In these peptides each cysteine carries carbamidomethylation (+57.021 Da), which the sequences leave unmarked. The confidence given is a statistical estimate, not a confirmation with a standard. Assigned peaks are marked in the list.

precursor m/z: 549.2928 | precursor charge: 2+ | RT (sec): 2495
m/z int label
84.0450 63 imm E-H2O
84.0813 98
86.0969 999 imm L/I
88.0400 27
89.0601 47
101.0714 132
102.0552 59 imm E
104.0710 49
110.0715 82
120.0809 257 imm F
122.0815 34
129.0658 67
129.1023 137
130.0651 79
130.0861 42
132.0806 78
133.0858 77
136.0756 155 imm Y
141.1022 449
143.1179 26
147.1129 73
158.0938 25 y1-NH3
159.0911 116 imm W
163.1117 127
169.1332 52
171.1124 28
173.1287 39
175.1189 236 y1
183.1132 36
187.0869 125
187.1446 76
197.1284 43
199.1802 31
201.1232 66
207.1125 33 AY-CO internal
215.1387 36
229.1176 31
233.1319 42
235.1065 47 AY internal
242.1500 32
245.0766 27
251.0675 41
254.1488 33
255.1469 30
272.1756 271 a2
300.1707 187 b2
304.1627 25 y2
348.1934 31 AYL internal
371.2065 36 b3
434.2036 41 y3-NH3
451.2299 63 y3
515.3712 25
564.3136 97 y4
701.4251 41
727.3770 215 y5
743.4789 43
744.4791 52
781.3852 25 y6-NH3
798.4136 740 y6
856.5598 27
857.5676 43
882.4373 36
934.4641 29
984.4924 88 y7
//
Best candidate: LWAYLFER
Confidence: 99%
Formula: C55H76N12O12 | Calculated mass: 1096.5706 Da | Mass error: +0.4 ppm | Explained intensity: 59% | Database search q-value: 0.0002 | Observed mass: 1096.571 Da | Stretches of unproven order: none

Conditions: The material is from Pocillopora acuta. The sample: material: whole larvae (pool of 10); time: stage 4 settler. Digestion was done with trypsin. Mass spectrometer Q Exactive HF, fragmentation HCD.